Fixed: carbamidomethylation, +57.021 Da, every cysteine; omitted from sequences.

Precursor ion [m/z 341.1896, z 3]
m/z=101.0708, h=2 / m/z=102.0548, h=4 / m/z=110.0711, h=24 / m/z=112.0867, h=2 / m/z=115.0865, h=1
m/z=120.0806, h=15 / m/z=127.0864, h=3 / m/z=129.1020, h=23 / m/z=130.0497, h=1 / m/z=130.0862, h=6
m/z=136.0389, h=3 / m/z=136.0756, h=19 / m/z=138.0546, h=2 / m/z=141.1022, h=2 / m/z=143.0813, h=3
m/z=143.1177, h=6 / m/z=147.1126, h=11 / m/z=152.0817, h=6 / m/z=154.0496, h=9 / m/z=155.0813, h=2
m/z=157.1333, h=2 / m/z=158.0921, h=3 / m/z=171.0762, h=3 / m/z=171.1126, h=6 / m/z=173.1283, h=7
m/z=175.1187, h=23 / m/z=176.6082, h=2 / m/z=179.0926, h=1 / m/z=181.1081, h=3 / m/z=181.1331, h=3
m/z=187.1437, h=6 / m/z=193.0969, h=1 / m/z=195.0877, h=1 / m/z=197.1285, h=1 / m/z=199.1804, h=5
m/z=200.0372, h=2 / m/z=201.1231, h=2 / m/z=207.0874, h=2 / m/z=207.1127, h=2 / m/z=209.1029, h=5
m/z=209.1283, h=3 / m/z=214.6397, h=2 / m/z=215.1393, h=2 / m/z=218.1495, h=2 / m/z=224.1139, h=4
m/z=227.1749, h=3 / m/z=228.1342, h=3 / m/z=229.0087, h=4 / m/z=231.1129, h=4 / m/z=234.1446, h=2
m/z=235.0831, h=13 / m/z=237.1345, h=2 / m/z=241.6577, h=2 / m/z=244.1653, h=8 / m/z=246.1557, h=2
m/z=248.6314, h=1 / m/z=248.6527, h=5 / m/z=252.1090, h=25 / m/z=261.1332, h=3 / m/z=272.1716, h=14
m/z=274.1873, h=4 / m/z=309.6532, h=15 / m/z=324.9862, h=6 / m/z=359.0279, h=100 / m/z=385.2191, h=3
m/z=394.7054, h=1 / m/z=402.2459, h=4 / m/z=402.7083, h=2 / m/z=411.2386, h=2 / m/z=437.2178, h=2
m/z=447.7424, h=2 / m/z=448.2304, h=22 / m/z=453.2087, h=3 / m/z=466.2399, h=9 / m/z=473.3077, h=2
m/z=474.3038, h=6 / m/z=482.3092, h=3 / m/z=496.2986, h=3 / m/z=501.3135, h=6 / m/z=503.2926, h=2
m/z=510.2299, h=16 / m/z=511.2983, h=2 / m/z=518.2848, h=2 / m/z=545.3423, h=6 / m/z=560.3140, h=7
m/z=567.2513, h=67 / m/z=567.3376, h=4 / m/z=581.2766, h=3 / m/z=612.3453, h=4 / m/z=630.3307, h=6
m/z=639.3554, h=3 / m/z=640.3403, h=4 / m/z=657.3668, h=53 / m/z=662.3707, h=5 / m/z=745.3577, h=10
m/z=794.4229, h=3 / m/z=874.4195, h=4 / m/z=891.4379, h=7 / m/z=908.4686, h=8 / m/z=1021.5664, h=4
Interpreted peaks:
imm Q	101.0708
imm H	110.0711
imm R-17	112.0867
y1-17	158.0921
y1	175.1187
b2	228.1342
y2	274.1873
y3-17	385.2191
y3	402.2459
y4	503.2926
y5	560.3140
y6-18	639.3554
y6-17	640.3403
y6	657.3668
y7	794.4229
y8-17	891.4379
y8	908.4686
Hits:
  LNHPGTQVR - near certain, 99%
PTMs: none | Molecular formula: C43H72N16O13 | Theoretical neutral mass: 1020.5465 Da | Intensity explained: 21% | Backbone bonds with an ion: 8 of 8 | Order taken from the database: none

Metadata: This sample is of Nicotiana benthamiana origin. Digestion protease: trypsin. Multiply charged fragments may be listed at their singly charged m/z, since the data were charge-deconvoluted.